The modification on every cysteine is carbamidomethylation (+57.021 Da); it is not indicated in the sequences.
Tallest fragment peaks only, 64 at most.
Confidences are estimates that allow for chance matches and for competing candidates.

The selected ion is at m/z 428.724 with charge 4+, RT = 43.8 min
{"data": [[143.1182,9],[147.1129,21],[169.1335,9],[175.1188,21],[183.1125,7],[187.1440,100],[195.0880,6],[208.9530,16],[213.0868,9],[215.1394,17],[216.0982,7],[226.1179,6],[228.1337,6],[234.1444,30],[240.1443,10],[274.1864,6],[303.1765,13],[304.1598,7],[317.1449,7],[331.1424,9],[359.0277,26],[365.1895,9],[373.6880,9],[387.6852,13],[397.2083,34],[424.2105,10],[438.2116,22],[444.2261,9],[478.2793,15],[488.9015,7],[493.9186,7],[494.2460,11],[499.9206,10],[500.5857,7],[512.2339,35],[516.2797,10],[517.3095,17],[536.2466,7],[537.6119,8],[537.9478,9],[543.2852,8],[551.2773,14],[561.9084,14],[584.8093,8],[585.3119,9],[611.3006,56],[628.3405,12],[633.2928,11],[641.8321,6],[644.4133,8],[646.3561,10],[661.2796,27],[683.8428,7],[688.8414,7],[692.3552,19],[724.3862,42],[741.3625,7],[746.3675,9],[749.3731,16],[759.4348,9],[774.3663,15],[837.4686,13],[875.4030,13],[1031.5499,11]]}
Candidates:
  TLNTNHGHILVDYSK (near certain)
Chemical formula: C75H118N22O24
Theoretical neutral mass: 1710.8689 Da
Share of listed intensity explained: 55%
From protein: Glucose-6-phosphate isomerase (GPI, P06744)
Residues: 43-57
Protein's organism: Homo sapiens
Measured neutral mass: 1710.867 Da
Stretches of unproven order: G7-H8
What each peak is: 147.1129 = y1, 187.1440 = a2, 195.0880 = int(HG), 215.1394 = b2, 216.0982 = int(NT), 228.1337 = int(LN), 234.1444 = y2, 397.2083 = y3, 438.2116 = b8^2, 499.9206 = y13^3, 512.2339 = y4, 516.2797 = y9^2, 537.6119 = y14^3, 537.9478 = y14^3 iso1, 584.8093 = y10^2, 585.3119 = y10^2 iso1, 611.3006 = y5, 641.8321 = y11^2, 683.8428 = y12-NH3^2, 692.3552 = y12^2, 724.3862 = y6, 749.3731 = y13^2, 837.4686 = y7, 875.4030 = b8, 1031.5499 = y9

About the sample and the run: Organism: Homo sapiens. The sample: strain: NB4; material: cells; medium: RPMI-1640; method: label-free nanoLC-MS/MS, Q Exactive, Top10 HCD. Tandem mass spectra were obtained by HCD.